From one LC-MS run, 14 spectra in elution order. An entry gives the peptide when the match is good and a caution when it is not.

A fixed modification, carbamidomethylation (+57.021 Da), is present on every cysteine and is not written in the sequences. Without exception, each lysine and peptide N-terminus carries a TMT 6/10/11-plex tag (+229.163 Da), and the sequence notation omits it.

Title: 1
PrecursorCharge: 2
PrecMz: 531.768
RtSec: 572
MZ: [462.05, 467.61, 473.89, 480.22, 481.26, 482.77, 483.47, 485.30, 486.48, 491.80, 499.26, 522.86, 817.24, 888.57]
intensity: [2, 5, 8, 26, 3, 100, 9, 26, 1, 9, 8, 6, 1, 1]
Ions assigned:
y4: 480.22
b3-H3PO4: 485.30
p-H3PO4++: 482.77
p-H2O++: 522.86
y4 iso1: 481.26
b3-H3PO4 iso1: 486.48
Suggested sequence: VSS[Phospho]PHAR
Reliability: 0.90
Not ruled out: VS[Phospho]SPHAR - 0.05
The doubt is over which residue is modified.
Formula: C39[13C]4H73N13[15N]O15P; Share of listed intensity explained: 79%

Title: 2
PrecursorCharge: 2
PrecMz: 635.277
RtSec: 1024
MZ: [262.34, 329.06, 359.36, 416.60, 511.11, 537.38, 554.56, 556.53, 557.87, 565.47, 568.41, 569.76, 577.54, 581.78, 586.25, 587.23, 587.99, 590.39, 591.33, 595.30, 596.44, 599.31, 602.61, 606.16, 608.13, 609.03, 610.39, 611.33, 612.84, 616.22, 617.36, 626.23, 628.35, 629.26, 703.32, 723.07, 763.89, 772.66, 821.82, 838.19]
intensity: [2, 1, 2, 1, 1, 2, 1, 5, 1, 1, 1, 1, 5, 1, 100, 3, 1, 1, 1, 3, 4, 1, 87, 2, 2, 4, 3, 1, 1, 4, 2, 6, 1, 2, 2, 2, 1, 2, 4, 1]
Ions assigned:
y2: 262.34
y5: 616.22
b3-H3PO4: 556.53
p-H3PO4++: 586.25
y5 iso1: 617.36
Suggested sequence: EQS[Phospho]PCPSR
Reliability: 0.85
Not ruled out: something unlisted - 0.15
Formula: C45[13C]4H82N14[15N]O20PS; Share of listed intensity explained: 42%

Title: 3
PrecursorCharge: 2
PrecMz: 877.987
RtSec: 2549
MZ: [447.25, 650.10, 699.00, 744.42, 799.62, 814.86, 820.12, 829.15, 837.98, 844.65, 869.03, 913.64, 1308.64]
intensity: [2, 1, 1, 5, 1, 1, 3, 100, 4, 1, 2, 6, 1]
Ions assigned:
y2: 447.25
y5: 744.42
b8: 1308.64
b5-H3PO4: 913.64
p-H3PO4++: 829.15
Suggested sequence: EGAKS[Phospho]PAEAK
Reliability: 0.90
Formula: C65[13C]12H131N15[15N]3O25P; Share of listed intensity explained: 89%

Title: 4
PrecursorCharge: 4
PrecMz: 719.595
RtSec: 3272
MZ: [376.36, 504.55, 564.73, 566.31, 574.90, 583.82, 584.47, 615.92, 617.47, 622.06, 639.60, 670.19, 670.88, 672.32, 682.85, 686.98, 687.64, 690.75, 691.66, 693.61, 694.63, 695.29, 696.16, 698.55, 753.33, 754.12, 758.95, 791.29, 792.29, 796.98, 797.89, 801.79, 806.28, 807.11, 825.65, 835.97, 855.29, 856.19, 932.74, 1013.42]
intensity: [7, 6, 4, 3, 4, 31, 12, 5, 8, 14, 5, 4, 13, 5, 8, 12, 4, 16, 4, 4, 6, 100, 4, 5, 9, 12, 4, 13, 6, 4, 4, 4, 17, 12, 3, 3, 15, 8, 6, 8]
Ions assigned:
y1: 376.36
y2: 504.55
y3: 617.47
y8++: 583.82
y12++: 825.65
y14+++: 622.06
b7: 1013.42
b12++: 791.29
b18+++: 754.12
b5-NH3: 753.33
b14-H3PO4++ or b13++: 855.29
p-H3PO4++++: 695.29
Suggested sequence: TQSS[Phospho]GQDGRPQEEPHAEDLQK
Reliability: 0.40
Not ruled out: TQS[Phospho]SGQDGRPQEEPHAEDLQK - 0.35; T[Phospho]QSSGQDGRPQEEPHAEDLQK - 0.25
The doubt is over which residue is modified.

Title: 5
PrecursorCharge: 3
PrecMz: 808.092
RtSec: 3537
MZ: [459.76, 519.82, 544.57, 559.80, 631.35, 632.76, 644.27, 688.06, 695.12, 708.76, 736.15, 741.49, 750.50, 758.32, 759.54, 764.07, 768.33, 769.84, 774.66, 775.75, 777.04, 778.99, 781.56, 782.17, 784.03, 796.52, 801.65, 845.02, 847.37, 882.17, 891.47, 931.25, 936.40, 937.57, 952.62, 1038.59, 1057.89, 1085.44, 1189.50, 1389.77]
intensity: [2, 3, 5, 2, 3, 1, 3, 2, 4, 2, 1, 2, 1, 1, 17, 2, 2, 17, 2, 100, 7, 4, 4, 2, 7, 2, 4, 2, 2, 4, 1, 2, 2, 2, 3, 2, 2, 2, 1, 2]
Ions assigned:
y3: 544.57
y4: 631.35
y5: 768.33
b7: 1038.59
b7++: 519.82
b11-H3PO4++: 695.12
b13-H3PO4++: 778.99
p-H3PO4+++: 775.75
Suggested sequence: SQQQLHSPALS[Phospho]PAHSPAK
Reliability: 0.90
Formula: C97[13C]8H171N28[15N]2O33P; Share of listed intensity explained: 54%

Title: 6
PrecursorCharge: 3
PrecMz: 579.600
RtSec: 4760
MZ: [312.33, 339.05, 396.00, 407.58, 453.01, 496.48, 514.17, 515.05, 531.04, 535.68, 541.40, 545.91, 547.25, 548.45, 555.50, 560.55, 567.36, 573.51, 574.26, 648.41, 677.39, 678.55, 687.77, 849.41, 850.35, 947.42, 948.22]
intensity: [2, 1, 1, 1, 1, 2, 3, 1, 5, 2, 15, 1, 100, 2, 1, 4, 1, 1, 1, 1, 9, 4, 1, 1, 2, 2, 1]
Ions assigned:
y4: 514.17
y5: 677.39
b2: 560.55
b7++: 531.04
p-H3PO4+++: 547.25
y4 iso1: 515.05
y5 iso1: 678.55
Suggested sequence: YS[Phospho]SVSNIYSDHR
Reliability: 0.40
Not ruled out: YSS[Phospho]VSNIYSDHR - 0.35; YSSVS[Phospho]NIYSDHR - 0.20
The doubt is over which residue is modified.

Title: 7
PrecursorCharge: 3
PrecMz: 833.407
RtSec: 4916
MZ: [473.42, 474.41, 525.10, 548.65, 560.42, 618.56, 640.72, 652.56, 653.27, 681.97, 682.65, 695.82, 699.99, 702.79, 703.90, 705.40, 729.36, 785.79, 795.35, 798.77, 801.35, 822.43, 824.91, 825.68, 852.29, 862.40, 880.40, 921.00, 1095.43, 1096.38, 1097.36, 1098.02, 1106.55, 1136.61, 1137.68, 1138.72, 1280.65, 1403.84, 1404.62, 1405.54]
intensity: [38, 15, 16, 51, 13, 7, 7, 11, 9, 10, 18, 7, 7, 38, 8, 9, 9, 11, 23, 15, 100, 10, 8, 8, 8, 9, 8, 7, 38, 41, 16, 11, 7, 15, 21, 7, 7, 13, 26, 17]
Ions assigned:
y2: 473.42
y3: 560.42
y8: 1095.43
y11++: 681.97
b4: 618.56
b10: 1136.61
b12++: 653.27
b13: 1403.84
b13++: 702.79
b5-H2O: 729.36
b18-H3PO4++: 921.00
y8++ or y9-H3PO4++: 548.65
y2 iso1: 474.41
Suggested sequence: AETSESSGSAPAVPEAS[Phospho]ASPK
Reliability: 0.50
Not ruled out: AETSESSGSAPAVPEASAS[Phospho]PK - 0.35
The doubt is over which residue is modified.

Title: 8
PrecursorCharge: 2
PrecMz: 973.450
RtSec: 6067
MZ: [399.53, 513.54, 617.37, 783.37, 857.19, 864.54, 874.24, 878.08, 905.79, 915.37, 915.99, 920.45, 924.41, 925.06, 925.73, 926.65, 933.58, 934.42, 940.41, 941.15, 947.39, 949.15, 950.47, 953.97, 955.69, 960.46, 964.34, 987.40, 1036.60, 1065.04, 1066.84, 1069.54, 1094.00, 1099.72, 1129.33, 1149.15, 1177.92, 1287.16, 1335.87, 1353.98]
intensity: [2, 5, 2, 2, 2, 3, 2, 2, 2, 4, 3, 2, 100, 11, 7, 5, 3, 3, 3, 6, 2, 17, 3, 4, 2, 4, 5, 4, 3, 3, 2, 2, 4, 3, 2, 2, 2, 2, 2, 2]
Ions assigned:
b3-H3PO4: 513.54
p-H3PO4++: 924.41
Suggested sequence: TLS[Phospho]GEEEAESVGVSSR
Reliability: 0.45
Not ruled out: T[Phospho]LSGEEEAESVGVSSR - 0.10; something unlisted - 0.45
The doubt is over which residue is modified.

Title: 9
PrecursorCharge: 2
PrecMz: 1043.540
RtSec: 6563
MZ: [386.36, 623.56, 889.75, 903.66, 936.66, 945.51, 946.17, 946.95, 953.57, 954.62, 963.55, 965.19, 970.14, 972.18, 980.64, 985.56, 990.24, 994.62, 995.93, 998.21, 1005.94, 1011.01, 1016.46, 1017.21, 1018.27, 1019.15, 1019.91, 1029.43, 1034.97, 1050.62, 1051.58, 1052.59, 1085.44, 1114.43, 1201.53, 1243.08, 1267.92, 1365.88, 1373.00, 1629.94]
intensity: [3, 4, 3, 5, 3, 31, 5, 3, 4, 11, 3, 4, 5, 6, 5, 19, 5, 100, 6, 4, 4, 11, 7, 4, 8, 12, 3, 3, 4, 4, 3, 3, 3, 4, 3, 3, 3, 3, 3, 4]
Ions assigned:
y6: 903.66
y10: 1365.88
y12: 1629.94
b1: 386.36
b7: 1016.46
y10-H3PO4: 1267.92
b4-H3PO4: 623.56
a6: 889.75
p-H3PO4++: 994.62
Suggested sequence: RAPS[Phospho]PVVS[Phospho]PTELSK
Reliability: 0.75
Not ruled out: RAPS[Phospho]PVVSPTELS[Phospho]K - 0.05; RAPS[Phospho]PVVSPT[Phospho]ELSK - 0.05
The doubt is over which residue is modified.

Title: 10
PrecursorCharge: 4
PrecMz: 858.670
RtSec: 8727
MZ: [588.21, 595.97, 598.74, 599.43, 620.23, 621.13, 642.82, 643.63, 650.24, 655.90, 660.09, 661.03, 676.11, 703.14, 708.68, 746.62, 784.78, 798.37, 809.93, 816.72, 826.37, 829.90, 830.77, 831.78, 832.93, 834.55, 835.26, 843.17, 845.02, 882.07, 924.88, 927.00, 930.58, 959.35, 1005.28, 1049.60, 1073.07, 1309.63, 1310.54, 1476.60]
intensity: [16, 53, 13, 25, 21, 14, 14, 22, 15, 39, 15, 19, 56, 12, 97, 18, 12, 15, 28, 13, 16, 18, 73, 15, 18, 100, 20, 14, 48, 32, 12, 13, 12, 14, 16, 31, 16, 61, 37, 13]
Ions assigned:
y5: 798.37
y9++: 595.97
y13++: 832.93
y14+++: 588.21
y16+++: 676.11
y17+++: 708.68
b8++: 598.74
b9: 1309.63
y19+++ or y12++: 784.78
p-H3PO4++++: 834.55
b9 iso1: 1310.54
Suggested sequence: EVHDELEDLPS[Phospho]PPPPLS[Phospho]PPPTTSPHK
Reliability: 0.75
Not ruled out: EVHDELEDLPS[Phospho]PPPPLSPPPTTS[Phospho]PHK - 0.10; something unlisted - 0.15
The doubt is over which residue is modified.

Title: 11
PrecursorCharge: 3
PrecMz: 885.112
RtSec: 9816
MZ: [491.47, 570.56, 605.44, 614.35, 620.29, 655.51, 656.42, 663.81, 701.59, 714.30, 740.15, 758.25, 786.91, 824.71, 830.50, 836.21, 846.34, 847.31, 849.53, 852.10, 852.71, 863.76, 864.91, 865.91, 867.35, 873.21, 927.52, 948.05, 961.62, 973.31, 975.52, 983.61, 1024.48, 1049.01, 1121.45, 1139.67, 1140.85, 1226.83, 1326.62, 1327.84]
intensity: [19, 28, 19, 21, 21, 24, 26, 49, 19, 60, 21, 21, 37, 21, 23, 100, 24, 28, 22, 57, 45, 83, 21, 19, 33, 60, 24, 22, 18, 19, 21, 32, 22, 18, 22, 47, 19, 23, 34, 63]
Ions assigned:
y2: 491.47
y3: 620.29
y6: 975.52
y9: 1326.62
y10++: 714.30
y13++: 863.76
b5: 701.59
b7: 927.52
b9++: 570.56
b10: 1226.83
b10++: 614.35
b11: 1327.84
b11-H2O++: 655.51
y11++ or y12-H3PO4++: 758.25
b9 or b19++: 1139.67
p-H3PO4+++: 852.10
Suggested sequence: LGSLTPEIVSTPSS[Phospho]PEEEDK
Reliability: 0.80
Not ruled out: LGSLTPEIVSTPS[Phospho]SPEEEDK - 0.05
The doubt is over which residue is modified.

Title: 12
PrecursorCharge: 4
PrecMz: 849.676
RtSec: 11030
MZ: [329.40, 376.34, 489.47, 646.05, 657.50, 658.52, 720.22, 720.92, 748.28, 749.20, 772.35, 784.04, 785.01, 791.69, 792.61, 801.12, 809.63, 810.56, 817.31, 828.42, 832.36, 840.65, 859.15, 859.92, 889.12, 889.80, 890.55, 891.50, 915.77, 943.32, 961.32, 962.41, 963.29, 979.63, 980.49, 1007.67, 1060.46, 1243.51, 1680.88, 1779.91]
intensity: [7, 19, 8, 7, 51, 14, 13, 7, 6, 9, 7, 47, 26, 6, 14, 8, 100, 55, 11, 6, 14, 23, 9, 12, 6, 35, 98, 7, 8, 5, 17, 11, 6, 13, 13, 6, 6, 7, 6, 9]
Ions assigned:
y1: 376.34
y2: 489.47
y4: 657.50
y4++: 329.40
y5: 772.35
y13++: 809.63
y14++: 859.15
y15++: 915.77
y17++: 979.63
b11++: 720.22
b13++: 784.04
b14-H3PO4++: 791.69
b15-H3PO4: 1680.88
b14++ or b6-H2O: 840.65
b16-H3PO4++ or b15++: 889.80
y4 iso1: 658.52
Suggested sequence: QVSVTNDGS[Phospho]QLGALVPSECGDLSDPALK
Reliability: 0.35
Not ruled out: QVS[Phospho]VTNDGSQLGALVPSECGDLSDPALK - 0.35; QVSVT[Phospho]NDGSQLGALVPSECGDLSDPALK - 0.20
The doubt is over which residue is modified.

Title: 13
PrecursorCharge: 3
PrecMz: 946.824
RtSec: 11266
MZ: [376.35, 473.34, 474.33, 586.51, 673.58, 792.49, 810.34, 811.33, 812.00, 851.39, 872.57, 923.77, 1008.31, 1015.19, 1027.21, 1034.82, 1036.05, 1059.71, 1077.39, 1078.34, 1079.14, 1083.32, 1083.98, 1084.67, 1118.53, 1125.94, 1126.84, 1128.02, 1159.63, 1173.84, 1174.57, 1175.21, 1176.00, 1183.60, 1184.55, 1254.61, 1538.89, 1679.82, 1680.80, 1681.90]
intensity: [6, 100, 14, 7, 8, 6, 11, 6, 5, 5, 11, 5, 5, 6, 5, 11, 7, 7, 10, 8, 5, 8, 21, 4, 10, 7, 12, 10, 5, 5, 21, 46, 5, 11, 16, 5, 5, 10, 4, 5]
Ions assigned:
y1: 376.35
y2: 473.34
y3: 586.51
y4: 673.58
y8: 1159.63
y14++: 872.57
y17++: 1015.19
b6: 810.34
b15: 1679.82
b18++: 1027.21
b19++: 1083.98
b20++: 1126.84
b21++: 1183.60
b6-H2O: 792.49
b10-H2O: 1174.57
b19-H3PO4++: 1034.82
y2 iso1: 474.33
b6 iso1: 811.33
b15 iso1: 1680.80
Suggested sequence: SAPS[Phospho]SAPSTPLSTDAPEFLSIPK
Reliability: 0.55
Not ruled out: SAPSS[Phospho]APSTPLSTDAPEFLSIPK - 0.20; S[Phospho]APSSAPSTPLSTDAPEFLSIPK - 0.10; something unlisted - 0.15
The doubt is over which residue is modified.

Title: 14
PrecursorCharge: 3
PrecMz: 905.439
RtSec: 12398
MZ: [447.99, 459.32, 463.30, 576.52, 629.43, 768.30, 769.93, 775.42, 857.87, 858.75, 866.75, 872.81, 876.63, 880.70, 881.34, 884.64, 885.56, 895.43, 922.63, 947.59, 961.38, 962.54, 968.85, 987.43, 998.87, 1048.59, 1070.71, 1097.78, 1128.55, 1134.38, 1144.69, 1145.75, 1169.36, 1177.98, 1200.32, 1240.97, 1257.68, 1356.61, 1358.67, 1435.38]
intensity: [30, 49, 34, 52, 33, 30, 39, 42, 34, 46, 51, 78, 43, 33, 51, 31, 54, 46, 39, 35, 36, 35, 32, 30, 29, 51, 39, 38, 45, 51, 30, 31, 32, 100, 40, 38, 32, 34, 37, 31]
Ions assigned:
y4: 459.32
y7: 775.42
y8: 922.63
b19++: 998.87
b21++: 1128.55
b22++: 1177.98
b11-NH3: 1144.69
p-H3PO4+++: 872.81
Suggested sequence: GALGS[Phospho]PVAAAGAAMQETFGCVVANR
Reliability: 0.70
Not ruled out: GALGSPVAAAGAAMQET[Phospho]FGCVVANR - 0.15
The doubt is over which residue is modified.

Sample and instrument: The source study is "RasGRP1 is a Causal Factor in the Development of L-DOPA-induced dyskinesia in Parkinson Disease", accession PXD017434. Sample: Mus musculus. The study asks how striatal RasGRP1 contributes to L-DOPA-induced dyskinesia in a 6-hydroxydopamine lesioned mouse model of Parkinson disease. Striatum from wild type and RasGRP1 knockout mice treated with L-DOPA was analysed by TMT-labelled phosphoproteomics, with both genotypes multiplexed in each plex. Sample details: material: striatum; treatment: L-DOPA; extract: phosphopeptide enrichment (Fe-NTA). Digestion: trypsin. How were the spectra acquired? On Orbitrap Fusion, using CID. Fragment m/z values are accurate only to about 0.5.